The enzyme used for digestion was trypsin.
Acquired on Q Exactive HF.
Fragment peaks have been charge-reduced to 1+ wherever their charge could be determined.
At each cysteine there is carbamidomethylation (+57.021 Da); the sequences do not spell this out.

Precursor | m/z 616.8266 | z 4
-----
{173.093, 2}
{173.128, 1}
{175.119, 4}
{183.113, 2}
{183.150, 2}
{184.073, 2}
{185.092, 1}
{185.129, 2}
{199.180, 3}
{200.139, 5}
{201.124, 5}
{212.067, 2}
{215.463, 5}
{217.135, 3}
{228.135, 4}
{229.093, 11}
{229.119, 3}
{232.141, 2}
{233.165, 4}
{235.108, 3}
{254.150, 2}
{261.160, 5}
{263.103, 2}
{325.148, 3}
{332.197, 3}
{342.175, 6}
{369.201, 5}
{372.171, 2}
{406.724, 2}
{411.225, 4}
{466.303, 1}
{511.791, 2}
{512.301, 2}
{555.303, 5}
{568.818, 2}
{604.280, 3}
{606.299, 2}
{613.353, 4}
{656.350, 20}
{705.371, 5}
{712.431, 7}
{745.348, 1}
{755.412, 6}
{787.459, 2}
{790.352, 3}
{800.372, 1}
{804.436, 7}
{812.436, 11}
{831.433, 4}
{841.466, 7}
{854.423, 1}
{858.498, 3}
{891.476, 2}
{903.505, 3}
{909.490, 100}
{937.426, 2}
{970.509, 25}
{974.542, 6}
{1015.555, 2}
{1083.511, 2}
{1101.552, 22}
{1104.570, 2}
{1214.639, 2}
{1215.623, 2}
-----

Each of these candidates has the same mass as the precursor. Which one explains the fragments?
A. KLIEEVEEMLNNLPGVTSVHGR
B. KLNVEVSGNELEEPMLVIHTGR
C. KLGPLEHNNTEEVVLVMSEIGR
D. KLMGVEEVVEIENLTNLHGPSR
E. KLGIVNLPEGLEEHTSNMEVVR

Option A, KLIEEVEEMLNNLPGVTSVHGR.

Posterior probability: 99%
Peak identities: 909.490 -> y9 | 970.509 -> b8 | 1101.552 -> b9 | 656.350 -> y6 | 812.436 -> y8 | 229.093 -> int(NN) | 841.466 -> b7 | 712.431 -> b6 | 755.412 -> y7 | 342.175 -> int(LNN) | 201.124 -> int(VT) | 555.303 -> y5 | 369.201 -> y3 | 200.139 -> int(LN-CO) | 613.353 -> b5 | 228.135 -> int(LN) | 175.119 -> y1 | 229.119 -> int(EV) | 511.791 -> y10++ | 232.141 -> y2 | 1214.639 -> b10 | 406.724 -> y8++ | 254.150 -> int(PGV) | 568.818 -> y11++ | 183.113 -> int(VT-H2O) | 891.476 -> y9-H2O | 173.128 -> int(VT-CO) | 466.303 -> b4-H2O